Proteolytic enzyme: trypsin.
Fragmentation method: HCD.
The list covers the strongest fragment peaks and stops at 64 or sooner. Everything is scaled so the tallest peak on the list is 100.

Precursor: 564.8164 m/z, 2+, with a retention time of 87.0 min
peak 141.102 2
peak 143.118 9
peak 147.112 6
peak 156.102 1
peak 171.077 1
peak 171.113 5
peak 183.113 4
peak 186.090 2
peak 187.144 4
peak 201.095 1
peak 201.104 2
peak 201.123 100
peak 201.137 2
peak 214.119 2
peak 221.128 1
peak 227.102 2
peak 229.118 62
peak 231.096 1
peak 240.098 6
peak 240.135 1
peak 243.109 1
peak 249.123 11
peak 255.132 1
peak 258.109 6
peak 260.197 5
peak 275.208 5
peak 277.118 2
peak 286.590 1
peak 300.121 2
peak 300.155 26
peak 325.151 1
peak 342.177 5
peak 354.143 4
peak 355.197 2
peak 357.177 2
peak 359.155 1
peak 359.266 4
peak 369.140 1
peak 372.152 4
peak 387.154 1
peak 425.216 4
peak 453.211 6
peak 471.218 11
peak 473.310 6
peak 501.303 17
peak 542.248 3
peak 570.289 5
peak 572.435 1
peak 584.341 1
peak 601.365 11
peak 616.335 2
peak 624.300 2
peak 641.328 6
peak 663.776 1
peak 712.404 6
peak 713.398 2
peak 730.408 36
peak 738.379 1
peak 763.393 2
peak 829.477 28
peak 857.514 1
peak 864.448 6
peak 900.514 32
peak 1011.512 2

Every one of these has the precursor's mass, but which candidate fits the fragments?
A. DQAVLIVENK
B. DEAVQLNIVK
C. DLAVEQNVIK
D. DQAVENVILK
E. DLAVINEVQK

C. Matching b and y ions: 1 for A, 3 for B, 10 for C, 2 for D and 6 for E.

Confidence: 99%
Annotation: internal-AV-CO = 143.118; y1 = 147.112; internal-AV = 171.113; a2 = 201.123; internal-NV = 214.119; b2 = 229.118; internal-EQ-H2O = 240.098; internal-QN = 243.109; internal-EQ = 258.109; y2 = 260.197; b3 = 300.155; internal-QNV = 342.177; internal-EQN-H2O = 354.143; internal-VEQ = 357.177; y3 = 359.266; internal-EQN = 372.152; internal-VEQN = 471.218; y4 = 473.310; y5-NH3 = 584.341; y5 = 601.365; y6-H2O = 712.404; y6 = 730.408; y7 = 829.477; y8 = 900.514
Probable co-eluting peptide: FESSTEFTFDPEKK/3 at m/z 564.60, with y2 = 275.208; b2 = 277.118; y4 = 501.303; y6 = 763.393; y7 = 864.448; y8 = 1011.512